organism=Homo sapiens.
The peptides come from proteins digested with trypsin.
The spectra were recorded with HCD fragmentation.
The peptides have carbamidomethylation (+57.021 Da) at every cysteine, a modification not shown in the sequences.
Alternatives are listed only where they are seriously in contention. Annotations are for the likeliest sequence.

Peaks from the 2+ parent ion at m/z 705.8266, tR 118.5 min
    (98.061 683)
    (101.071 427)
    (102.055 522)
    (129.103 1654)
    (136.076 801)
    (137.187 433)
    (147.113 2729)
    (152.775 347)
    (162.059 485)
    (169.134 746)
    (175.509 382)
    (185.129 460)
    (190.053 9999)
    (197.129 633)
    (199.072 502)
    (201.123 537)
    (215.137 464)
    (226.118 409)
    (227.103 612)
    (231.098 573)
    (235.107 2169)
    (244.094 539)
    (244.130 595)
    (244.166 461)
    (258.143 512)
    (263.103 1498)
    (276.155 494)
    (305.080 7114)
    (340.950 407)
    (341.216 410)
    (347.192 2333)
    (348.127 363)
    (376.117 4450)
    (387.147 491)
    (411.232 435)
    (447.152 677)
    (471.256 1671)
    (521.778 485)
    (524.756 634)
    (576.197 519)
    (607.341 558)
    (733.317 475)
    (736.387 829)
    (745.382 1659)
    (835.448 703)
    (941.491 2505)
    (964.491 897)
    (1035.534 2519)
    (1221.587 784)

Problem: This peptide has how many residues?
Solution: The peptide is 12 residues long.

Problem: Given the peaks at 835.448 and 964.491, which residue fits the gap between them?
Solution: The interval measures 129.043 and matches glutamate (E), residue mass 129.043.

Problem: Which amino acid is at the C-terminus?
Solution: K = lysine.

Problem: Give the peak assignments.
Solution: E immonium 102.055; y1-H2O+ 129.103; y1+ 147.113; a1+ 162.059; internal-LA 185.129; b1+ 190.053; y2-H2O+ 258.143; y2+ 276.155; b2+ 305.080; y3+ 347.192; a3+ 348.127; b3+ 376.117; b4+ 447.152; b5+ 576.197; y5+ 607.341; y6+ 736.387; y7+ 835.448; y8+ 964.491; y9+ 1035.534; y11+ 1221.587

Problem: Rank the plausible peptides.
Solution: (+42.01)-M(+15.99)DAAEVEFLAEK (very high)

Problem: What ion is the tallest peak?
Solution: The peak at m/z 190.053 belongs to b1+, i.e. the first residue (M), charge 1+.

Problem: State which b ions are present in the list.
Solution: b1, b2, b3, b4 and b5.

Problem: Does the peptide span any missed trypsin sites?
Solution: None.

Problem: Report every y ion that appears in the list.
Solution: y1, y2, y3, y5, y6, y7, y8, y9 and y11.